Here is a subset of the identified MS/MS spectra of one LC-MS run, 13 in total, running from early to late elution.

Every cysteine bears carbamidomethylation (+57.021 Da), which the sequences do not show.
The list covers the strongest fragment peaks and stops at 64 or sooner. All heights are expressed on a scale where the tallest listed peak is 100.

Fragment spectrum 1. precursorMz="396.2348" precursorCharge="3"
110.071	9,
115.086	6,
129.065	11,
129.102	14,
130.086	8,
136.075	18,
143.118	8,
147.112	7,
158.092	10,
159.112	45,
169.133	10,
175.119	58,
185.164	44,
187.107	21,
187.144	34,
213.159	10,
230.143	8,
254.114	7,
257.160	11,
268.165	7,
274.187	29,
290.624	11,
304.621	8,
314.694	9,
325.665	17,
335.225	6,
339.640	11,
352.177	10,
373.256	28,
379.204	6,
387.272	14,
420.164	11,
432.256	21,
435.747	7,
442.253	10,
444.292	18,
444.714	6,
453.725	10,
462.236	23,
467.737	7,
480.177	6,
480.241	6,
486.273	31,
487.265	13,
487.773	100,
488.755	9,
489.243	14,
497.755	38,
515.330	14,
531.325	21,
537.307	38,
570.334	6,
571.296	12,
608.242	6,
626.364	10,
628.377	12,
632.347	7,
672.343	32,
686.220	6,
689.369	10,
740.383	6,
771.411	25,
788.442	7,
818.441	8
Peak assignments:
  175.119 y1 +R
  230.143 y3(2+) +QR
  689.369 y5 +TE
  788.442 y6 +V
  487.773 y8(2+) +SV
  537.307 y9(2+) +V
  213.159 b2 +IV
  158.092 y1-17
  442.253 y3-17
  571.296 y4-17
  672.343 y5-17
  771.411 y6-17
  435.747 y7-17(2+)
  185.164 a2
Rank 1: IVSVVTEQRR
Reliability: 99%
Also possible: none found
Modified residues: none
Mass error: -0.3 ppm
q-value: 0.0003
From protein: Indole-3-glycerol phosphate synthase (trpC, P9WFX7)
Position in protein: 88-97
Precursor neutral mass: 1185.683 Da

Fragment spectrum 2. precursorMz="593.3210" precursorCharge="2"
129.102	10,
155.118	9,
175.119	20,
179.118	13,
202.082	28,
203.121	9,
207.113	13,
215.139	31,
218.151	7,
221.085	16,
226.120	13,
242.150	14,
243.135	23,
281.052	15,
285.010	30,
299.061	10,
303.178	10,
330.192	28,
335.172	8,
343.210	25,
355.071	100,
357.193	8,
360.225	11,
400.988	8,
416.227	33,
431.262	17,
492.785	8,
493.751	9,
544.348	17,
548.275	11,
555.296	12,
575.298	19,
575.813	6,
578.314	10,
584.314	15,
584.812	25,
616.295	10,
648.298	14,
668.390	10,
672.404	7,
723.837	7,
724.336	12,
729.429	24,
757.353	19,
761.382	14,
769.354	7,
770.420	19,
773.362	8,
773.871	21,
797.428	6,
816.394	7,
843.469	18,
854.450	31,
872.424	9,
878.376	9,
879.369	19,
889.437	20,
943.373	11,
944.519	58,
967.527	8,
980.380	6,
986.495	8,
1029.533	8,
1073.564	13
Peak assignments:
  175.119 y1 +R
  416.227 y4 +PGS
  343.210 y6(2+) +LR
  492.785 y9(2+) +LGE
  202.082 b2 +SN
  770.420 b7
  555.296 y5-17
  668.390 y6-17
  797.428 y7-17
  854.450 y8-17
  967.527 y9-17
  584.314 p-18(2+)
  584.812 p-17(2+)
Rank 1: SNLGELRPGSR
Reliability: 90%
Also possible: none found
Modified residues: none
Mass error: +1.1 ppm
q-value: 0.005
From protein: Riboflavin synthase (ribE, P9WK35)
Position in protein: 71-81
Precursor neutral mass: 1184.627 Da

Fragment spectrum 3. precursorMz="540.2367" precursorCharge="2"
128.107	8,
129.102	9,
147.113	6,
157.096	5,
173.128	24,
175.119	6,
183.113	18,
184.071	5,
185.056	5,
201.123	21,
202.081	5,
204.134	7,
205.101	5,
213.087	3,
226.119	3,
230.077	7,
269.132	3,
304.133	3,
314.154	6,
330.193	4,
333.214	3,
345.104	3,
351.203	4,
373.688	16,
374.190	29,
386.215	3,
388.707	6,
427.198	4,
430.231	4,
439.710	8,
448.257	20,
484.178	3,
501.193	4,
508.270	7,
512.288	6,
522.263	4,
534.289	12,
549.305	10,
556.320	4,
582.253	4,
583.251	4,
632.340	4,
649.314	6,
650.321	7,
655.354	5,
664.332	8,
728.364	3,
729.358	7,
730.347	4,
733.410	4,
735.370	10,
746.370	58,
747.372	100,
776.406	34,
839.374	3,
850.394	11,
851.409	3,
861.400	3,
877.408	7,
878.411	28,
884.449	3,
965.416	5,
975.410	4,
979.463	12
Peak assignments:
  147.113 y1 +K
  204.134 y2 +G
  351.203 y3 +F
  448.257 y4 +P
  549.305 y5 +T
  664.332 y6 +D
  735.370 y7 +A
  850.394 y8 +D
  965.416 y9 +D
  230.077 b2 +ND
  345.104 b3 +D
  129.102 y1-18
  202.081 a2
Rank 1: NDDADTPFGK
Reliability: 90%
Also possible: none found
Modified residues: none
Mass error: +2.0 ppm
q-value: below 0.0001
From protein: DAPG hydrolase PhiG domain-containing protein (Rv1775, O33178)
Position in protein: 11-20
Precursor neutral mass: 1078.459 Da

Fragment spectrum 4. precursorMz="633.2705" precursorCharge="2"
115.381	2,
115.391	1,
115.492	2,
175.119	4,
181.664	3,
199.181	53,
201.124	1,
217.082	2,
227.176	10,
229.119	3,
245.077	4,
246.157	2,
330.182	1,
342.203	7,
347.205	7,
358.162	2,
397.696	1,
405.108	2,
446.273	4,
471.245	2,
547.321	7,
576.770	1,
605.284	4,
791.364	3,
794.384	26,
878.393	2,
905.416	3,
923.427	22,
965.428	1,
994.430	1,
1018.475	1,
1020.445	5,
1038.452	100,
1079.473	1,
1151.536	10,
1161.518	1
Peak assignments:
  175.119 y1 +R
  605.284 y5
  791.364 y6 +W
  878.393 y7 +S
  965.428 y8 +S
  1079.473 y10 +GG
Rank 1: ADGGSSWGNQMR
Reliability: 90%
Also possible: none found
Modified residues: none
Mass error: +0.8 ppm
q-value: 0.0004
From protein: Peptide chain release factor 2 (prfB, P9WHG1)
Position in protein: 313-324
Precursor neutral mass: 1264.526 Da
Another precursor seems to contribute: IIDECSTVTAR [z=2] - b2 227.176, y2 246.157, b3 342.203, y3 347.205, y4 446.273, b4 471.245, y5 547.321, y7 794.384, y8 923.427, y9 1038.452, y10 1151.536

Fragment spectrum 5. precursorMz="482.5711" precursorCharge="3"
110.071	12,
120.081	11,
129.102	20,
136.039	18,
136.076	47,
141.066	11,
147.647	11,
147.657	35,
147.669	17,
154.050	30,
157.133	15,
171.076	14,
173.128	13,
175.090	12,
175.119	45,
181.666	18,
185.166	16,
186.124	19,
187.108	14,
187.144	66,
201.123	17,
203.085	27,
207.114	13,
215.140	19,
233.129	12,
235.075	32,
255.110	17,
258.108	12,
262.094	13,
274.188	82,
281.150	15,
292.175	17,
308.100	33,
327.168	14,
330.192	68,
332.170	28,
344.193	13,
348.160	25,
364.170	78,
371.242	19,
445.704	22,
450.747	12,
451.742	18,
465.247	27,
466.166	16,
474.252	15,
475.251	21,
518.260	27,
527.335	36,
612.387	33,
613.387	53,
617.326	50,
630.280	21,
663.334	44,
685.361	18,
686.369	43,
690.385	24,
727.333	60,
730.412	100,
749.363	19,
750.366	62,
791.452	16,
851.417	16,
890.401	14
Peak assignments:
  175.119 y1 +R
  630.280 y5
  727.333 y6 +P
  364.170 y6(2+)
  890.401 y7 +Y
  445.704 y7(2+)
  663.334 y6-64
  332.170 y6-64(2+)
  141.066 b2-18
  255.110 b3-18
  110.071 H immonium
  136.076 Y immonium
Rank 1: GTNVIAYPGM[+15.9949]NHR
Reliability: 90%
Also possible: none found
Modified residues: oxidation on M10
Mass error: +2.3 ppm
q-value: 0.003
From protein: Putative cytochrome P450 136 (cyp136, P9WPM7)
Position in protein: 387-399
Precursor neutral mass: 1444.691 Da

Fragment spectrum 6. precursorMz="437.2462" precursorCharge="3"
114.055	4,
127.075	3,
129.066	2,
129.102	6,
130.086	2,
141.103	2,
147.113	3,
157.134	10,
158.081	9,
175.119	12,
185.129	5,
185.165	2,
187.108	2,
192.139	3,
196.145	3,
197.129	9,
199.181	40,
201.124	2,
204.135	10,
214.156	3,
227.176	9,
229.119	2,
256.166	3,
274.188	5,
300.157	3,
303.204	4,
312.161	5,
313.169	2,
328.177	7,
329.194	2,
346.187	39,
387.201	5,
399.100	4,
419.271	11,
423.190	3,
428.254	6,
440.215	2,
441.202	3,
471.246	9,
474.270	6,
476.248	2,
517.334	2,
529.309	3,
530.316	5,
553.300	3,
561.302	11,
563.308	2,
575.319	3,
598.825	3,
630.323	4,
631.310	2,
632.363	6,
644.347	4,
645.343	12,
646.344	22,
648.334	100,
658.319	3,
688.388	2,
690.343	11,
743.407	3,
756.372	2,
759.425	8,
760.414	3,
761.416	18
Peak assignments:
  175.119 y1 +R
  387.201 y6(2+)
  471.246 y8(2+) +PA
  563.308 y10(2+) +AL
  598.825 y11(2+) +A
  185.129 b2 +IA
  256.166 b3 +A
  756.372 y6-17
  157.134 a2
Rank 1: IAALPAPTDRER
Reliability: 90%
Also possible: none found
Modified residues: none
Mass error: +1.4 ppm
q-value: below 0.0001
From protein: GDP-polyphosphate phosphotransferase (ppk2, O05877)
Position in protein: 93-104
Precursor neutral mass: 1308.717 Da
Another precursor seems to contribute: ALDVSDVR [z=2] - y2 274.188, b3 300.157, y4 476.248, y5 575.319, y6 690.343

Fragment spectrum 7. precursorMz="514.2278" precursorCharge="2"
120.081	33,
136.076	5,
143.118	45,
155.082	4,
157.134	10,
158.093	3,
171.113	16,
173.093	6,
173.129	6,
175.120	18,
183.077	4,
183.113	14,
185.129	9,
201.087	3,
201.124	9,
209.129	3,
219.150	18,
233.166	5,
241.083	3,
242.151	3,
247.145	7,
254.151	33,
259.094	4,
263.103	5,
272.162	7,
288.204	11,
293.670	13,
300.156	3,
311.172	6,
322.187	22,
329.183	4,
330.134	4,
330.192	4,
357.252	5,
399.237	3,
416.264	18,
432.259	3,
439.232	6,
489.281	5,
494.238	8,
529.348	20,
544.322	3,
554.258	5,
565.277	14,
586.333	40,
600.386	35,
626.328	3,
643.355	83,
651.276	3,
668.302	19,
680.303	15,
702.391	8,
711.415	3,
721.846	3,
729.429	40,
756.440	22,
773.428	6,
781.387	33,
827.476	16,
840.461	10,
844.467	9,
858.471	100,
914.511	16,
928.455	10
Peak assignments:
  175.120 y1 +R
  322.187 y2 +F
  494.238 y4 +GD
  565.277 y5 +A
  680.303 y6 +D
  201.087 b2 +EA
  158.093 y1-17
  183.077 b2-18
  173.093 a2
  120.081 F immonium
Rank 1: EAFDAGDFR
Reliability: 90%
Also possible: none found
Modified residues: none
Mass error: +0.4 ppm
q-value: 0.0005
From protein: Linear primary-alkylsulfatase (Rv3762c, O69728)
Position in protein: 438-446
Precursor neutral mass: 1026.441 Da
Another precursor seems to contribute: LSALGPGGLSR [z=2] - b2 201.124, b3 272.162, y4 432.259, y5 489.281, y6 586.333, y7 643.355, y8 756.440, y9 827.476, y10 914.511

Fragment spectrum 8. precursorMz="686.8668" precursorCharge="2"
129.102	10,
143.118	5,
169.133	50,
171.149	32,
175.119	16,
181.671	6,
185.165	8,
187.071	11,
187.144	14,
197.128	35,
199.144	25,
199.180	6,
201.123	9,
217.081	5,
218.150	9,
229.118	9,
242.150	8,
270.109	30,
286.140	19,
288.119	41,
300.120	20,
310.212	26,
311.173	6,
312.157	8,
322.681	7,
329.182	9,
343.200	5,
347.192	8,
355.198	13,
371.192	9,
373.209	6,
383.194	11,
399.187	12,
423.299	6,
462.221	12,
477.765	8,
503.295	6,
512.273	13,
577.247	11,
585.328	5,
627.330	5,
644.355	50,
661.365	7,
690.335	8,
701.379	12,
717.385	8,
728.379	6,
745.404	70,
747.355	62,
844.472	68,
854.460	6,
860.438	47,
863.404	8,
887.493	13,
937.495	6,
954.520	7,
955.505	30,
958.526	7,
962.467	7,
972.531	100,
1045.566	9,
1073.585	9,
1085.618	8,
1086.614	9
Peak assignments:
  175.119 y1 +R
  644.355 y5
  745.404 y6 +T
  373.209 y6(2+)
  844.472 y7 +V
  972.531 y8 +Q
  1085.618 y9 +I
  187.071 b2 +AD
  288.119 b3 +T
  627.330 y5-17
  728.379 y6-17
  954.520 y8-18
  955.505 y8-17
  477.765 y8-18(2+)
  270.109 b3-18
  383.194 b4-18
  201.123 VT internal
  217.081 DT internal
  242.150 IQ internal
  311.173 QVT-18 internal
  329.182 QVT internal
  343.200 TIQ internal
  1086.614 y9 isotope
Rank 1: ADTIQVTPQMLR
Reliability: 99%
Also possible: none found
Modified residues: none
Mass error: +0.7 ppm
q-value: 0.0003
From protein: ESAT-6-like protein EsxD (esxD, O05453)
Position in protein: 2-13
Precursor neutral mass: 1371.719 Da
Another precursor seems to contribute: SDPVLLGIDDEAK [z=2] - y2 218.150, b3 300.120, y3 347.192, b4 399.187, y4 462.221, b5 512.273, y5 577.247, y6 690.335, y7 747.355, y8 860.438

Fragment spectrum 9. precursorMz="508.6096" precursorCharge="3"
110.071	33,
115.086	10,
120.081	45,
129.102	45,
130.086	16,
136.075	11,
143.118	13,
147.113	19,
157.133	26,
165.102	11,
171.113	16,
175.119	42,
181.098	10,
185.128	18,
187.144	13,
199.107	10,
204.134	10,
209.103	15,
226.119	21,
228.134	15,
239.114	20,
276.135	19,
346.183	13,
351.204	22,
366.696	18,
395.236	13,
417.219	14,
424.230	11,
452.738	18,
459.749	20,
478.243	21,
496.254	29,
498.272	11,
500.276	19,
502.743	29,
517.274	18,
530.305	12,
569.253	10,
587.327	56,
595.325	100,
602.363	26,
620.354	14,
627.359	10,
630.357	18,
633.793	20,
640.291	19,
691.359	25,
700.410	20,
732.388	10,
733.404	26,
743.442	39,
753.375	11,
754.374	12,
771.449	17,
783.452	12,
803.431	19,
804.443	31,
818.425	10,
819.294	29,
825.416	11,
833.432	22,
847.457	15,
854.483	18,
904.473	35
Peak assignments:
  175.119 y1 +R
  530.305 y4 +QNL
  587.327 y5 +G
  700.410 y6 +L
  771.449 y7 +A
  569.253 b5
  640.291 b6 +A
  753.375 b7 +I
  110.071 H immonium
Rank 1: MTHQAAIALGQNLR
Reliability: 99%
Also possible: none found
Modified residues: none
Mass error: +2.1 ppm
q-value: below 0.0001
From protein: N5-carboxyaminoimidazole ribonucleotide synthase (purK, P9WHL9)
Position in protein: 31-44
Precursor neutral mass: 1522.807 Da
Another precursor seems to contribute: IATHPFFGK [z=2] - y1 147.113, b2 185.128, y2 204.134, y3 351.204, y4 498.272, y5 595.325, y6 732.388, y7 833.432, y8 904.473

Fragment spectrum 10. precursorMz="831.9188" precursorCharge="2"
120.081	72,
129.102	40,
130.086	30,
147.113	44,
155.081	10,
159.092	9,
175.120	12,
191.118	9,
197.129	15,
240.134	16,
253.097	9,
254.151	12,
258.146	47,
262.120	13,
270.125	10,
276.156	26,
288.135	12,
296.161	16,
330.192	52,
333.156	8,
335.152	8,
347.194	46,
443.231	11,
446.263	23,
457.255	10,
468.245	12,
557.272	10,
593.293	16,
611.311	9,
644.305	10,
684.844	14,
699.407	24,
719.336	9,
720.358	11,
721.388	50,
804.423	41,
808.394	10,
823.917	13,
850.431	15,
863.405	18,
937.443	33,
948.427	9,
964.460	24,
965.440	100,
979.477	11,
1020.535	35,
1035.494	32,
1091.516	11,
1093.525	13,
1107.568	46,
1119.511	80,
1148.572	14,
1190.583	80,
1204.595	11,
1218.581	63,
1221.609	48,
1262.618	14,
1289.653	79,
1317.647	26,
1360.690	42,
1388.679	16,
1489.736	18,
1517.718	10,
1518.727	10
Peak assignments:
  175.120 y1 +R
  335.152 y2 +C
  863.405 y8
  964.460 y9 +T
  1035.494 y10 +A
  1148.572 y11 +L
  1262.618 y12 +N
  288.135 b2 +WT
  270.125 b2-18
  159.092 W immonium
Rank 1: WTINLATGAVTAECR
Reliability: 90%
Also possible: none found
Modified residues: only the fixed ones
Mass error: +2.1 ppm
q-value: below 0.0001
From protein: Carotenoid cleavage oxygenase (Rv0654, P9WPR5)
Position in protein: 358-372
Precursor neutral mass: 1661.823 Da

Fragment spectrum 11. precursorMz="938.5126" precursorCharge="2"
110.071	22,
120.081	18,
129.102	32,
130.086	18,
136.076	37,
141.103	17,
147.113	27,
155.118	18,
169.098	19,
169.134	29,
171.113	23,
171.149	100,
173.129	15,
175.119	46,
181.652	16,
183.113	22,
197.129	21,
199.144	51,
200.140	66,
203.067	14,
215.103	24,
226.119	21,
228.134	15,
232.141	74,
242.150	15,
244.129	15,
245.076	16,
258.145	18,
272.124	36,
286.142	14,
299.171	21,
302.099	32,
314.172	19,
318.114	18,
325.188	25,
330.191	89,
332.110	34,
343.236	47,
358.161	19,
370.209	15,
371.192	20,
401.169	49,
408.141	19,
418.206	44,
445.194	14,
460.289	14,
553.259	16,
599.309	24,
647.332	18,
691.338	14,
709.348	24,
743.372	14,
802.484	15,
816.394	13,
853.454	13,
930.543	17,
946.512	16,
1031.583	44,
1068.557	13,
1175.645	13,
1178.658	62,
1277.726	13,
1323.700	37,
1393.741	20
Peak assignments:
  175.119 y1 +R
  460.289 y4 +LAT
  802.484 y8
  930.543 y9 +Q
  1031.583 y10 +T
  1178.658 y11 +F
  1277.726 y12 +V
  199.144 b2 +VV
  599.309 b6
  171.149 a2
  226.119 TAA-18 internal
  242.150 AAV internal
  244.129 TAA internal
  286.142 VDA internal
  302.099 DAD internal
  401.169 VDAD internal
  120.081 F immonium
Rank 1: VVVDADVFTQTAAVLATR
Reliability: 90%
Also possible: none found
Modified residues: none
Mass error: +0.3 ppm
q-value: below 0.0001
From protein: Probable glycine dehydrogenase (decarboxylating) (gcvP, P9WN53)
Position in protein: 173-190
Precursor neutral mass: 1875.011 Da
Another precursor seems to contribute: VVDGVVSDEIVYLTADEEDRHVVAQANSPIDADGR [z=4] - y2 232.141, b3 314.172, b4 371.192, y4 418.206, y7 743.372

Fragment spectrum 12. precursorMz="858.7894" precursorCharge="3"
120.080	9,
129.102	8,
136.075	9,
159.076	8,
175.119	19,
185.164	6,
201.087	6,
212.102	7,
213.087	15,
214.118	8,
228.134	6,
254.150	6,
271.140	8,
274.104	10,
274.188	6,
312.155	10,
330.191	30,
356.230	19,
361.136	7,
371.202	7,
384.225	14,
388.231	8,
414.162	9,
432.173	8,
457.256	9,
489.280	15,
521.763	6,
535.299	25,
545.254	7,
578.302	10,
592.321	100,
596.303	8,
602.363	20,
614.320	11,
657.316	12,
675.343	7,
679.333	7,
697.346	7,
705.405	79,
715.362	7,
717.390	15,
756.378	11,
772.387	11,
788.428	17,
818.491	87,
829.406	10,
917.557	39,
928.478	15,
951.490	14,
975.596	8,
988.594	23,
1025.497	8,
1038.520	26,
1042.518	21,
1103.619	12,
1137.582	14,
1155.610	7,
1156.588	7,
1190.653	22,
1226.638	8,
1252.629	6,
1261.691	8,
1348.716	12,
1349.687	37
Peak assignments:
  175.119 y1 +R
  274.188 y2 +V
  388.231 y3 +N
  535.299 y4 +F
  592.321 y5 +G
  705.405 y6 +I
  818.491 y7 +I
  917.557 y8 +V
  988.594 y9 +A
  1103.619 y10 +D
  1190.653 y11 +S
  1261.691 y12 +A
  1348.716 y13 +S
  214.118 b3 +GVG
  271.140 b4 +G
  384.225 b5 +I
  614.320 b7 +TE
  715.362 b8 +T
  829.406 b9 +N
  928.478 b10 +V
  1042.518 b11 +N
  1155.610 b12 +L
  1226.638 b13 +A
  371.202 y3-17
  596.303 b7-18
  697.346 b8-18
  1025.497 b11-17
  1137.582 b12-18
  129.102 a2
  356.230 a5
  159.076 AS internal
  228.134 NL internal
  274.104 ASD internal
  361.136 SASD internal
  120.080 F immonium
Rank 1: GVGGITETNVNLASASDAVIIGFNVR
Reliability: 99%
Also possible: none found
Modified residues: none
Mass error: +0.6 ppm
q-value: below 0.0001
From protein: Translation initiation factor IF-2 (infB, P9WKK1)
Position in protein: 736-761
Precursor neutral mass: 2573.346 Da
Another precursor seems to contribute: AEVEDLVLEEVPDVSYADIGGLSR [z=3] - b2 201.087, y5 489.280, y6 602.363, y7 717.390, b7 756.378, y8 788.428, y9 951.490, y10 1038.520

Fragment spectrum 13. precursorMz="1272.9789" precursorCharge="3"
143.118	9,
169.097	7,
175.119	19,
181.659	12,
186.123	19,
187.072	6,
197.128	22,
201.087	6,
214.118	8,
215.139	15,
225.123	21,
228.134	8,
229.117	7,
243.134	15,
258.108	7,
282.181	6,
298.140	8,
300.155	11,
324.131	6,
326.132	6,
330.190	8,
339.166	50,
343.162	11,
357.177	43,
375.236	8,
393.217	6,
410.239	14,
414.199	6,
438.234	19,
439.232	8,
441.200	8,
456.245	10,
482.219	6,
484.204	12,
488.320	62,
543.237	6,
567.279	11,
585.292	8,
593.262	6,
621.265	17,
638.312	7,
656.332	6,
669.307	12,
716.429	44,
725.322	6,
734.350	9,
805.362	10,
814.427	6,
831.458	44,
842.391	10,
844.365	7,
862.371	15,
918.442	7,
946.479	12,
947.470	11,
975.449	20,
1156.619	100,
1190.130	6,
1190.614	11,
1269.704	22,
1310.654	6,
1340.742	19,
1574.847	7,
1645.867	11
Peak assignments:
  175.119 y1 +R
  375.236 y3 +TV
  488.320 y4 +L
  716.429 y6 +LD
  831.458 y7 +D
  946.479 y8 +D
  1156.619 y10 +PI
  1269.704 y11 +L
  1340.742 y12 +A
  1574.847 y14 +SF
  1645.867 y15 +A
  1310.654 y25(2+)
  243.134 b2 +EL
  357.177 b3 +N
  456.245 b4 +V
  585.292 b5 +E
  656.332 b6 +A
  842.391 b8 +EG
  814.427 y7-17
  225.123 b2-18
  339.166 b3-18
  438.234 b4-18
  567.279 b5-18
  638.312 b6-18
  215.139 a2
  169.097 PA internal
  186.123 NV-28 internal
  187.072 EG internal
  201.087 EA internal
  214.118 NV internal
  228.134 LN internal
  229.117 VE internal
  258.108 AEG internal
  282.181 ALP internal
  298.140 PAE internal
  300.155 VEA internal
  324.131 ADH internal
  343.162 NVE internal
  414.199 NVEA internal
  441.200 PIDD internal
  484.204 PAEAD internal
  621.265 PAEADH internal
  669.307 PIDDLD internal
Rank 1: ELNVEAEGIEIGPSPAEADHIASFALPIDDLDLTVR
Reliability: 99%
Also possible: none found
Modified residues: none
Mass error: +1.1 ppm
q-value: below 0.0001
From protein: DNA-directed RNA polymerase subunit alpha (rpoA, P9WGZ1)
Position in protein: 224-259
Precursor neutral mass: 3815.915 Da

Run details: The sample was obtained from Mycobacterium tuberculosis H37Rv. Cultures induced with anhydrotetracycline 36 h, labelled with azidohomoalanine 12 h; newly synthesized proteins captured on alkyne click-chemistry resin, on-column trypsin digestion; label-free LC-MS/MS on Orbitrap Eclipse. The protease used was trypsin. The spectra were recorded on Orbitrap Eclipse.